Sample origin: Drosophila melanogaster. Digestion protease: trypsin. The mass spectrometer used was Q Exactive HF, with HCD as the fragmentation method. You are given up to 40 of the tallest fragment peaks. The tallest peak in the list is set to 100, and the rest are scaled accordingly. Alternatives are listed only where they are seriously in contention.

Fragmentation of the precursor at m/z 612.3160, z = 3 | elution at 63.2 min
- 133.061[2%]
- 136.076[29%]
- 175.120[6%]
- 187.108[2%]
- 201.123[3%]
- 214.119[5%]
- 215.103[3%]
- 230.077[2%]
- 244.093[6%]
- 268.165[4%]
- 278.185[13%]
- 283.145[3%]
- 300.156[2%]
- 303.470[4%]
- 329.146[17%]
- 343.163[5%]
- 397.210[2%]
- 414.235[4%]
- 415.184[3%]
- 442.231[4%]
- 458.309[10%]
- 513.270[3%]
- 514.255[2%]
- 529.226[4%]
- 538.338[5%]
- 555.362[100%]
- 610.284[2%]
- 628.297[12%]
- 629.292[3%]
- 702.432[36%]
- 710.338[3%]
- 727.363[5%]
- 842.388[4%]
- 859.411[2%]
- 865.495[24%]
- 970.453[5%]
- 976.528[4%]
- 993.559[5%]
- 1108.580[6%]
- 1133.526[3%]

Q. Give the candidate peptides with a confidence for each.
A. VNDIADVDQYFPGLLR (almost certain)

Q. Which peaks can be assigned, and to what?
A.
* 136.08 = immonium Y
* 175.12 = y1
* 187.11 = int. DV-28
* 214.12 = b2
* 215.10 = int. DV
* 230.08 = int. ND
* 244.09 = int. DQ
* 268.17 = int. PGL
* 278.19 = y5^2+
* 300.16 = int. DIA
* 329.15 = b3
* 343.16 = int. NDI
* 414.24 = a4
* 415.18 = int. DIAD
* 442.23 = b4
* 458.31 = y4
* 513.27 = b5
* 538.34 = y5-17
* 555.36 = y5
* 610.28 = b6-18
* 628.30 = b6
* 702.43 = y6
* 710.34 = b7-17
* 727.36 = b7
* 842.39 = b8
* 865.50 = y7
* 970.45 = b9
* 976.53 = y8-17
* 993.56 = y8
* 1108.58 = y9

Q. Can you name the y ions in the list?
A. y1, y4, y5, y6, y7, y8 and y9.

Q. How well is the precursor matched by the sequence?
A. The calculated m/z equals 612.3160; accordingly, the error equals 0.0 ppm.